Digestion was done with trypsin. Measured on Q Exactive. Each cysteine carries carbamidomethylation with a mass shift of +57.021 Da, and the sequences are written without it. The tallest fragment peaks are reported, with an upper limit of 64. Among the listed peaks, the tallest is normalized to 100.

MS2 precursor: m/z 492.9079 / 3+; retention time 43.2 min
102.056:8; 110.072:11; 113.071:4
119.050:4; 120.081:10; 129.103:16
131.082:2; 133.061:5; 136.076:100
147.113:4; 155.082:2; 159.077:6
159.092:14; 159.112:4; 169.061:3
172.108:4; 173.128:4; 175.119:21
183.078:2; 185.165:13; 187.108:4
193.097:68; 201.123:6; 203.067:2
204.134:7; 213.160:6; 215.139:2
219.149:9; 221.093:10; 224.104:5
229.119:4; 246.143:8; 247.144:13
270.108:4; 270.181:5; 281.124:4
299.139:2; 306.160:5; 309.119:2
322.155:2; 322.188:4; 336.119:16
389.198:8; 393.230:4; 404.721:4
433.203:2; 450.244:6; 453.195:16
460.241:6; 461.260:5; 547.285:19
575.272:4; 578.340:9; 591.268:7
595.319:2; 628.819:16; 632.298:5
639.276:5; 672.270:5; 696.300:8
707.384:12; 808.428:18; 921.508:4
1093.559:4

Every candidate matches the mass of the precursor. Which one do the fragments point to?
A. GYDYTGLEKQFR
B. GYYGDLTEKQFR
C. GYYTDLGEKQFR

The answer is B. Matches (b and y ions) = 8 for A, 13 for B and 9 for C.

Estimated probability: 99%
Assignments: immonium Y 136.076, a2 193.097, y1 175.119, y9 2+ 547.285, y6 808.428, y10 2+ 628.819, int. YGD 336.119, y5 707.384, immonium F 120.081, b2 221.093, y4 578.340, immonium E 102.056, int. DL-CO 201.123, y3 450.244, y7 2+ 461.260, y9 1093.559, int. DL 229.119, y6 2+ 404.721, y7 921.508, y2 322.188, int. LT 215.139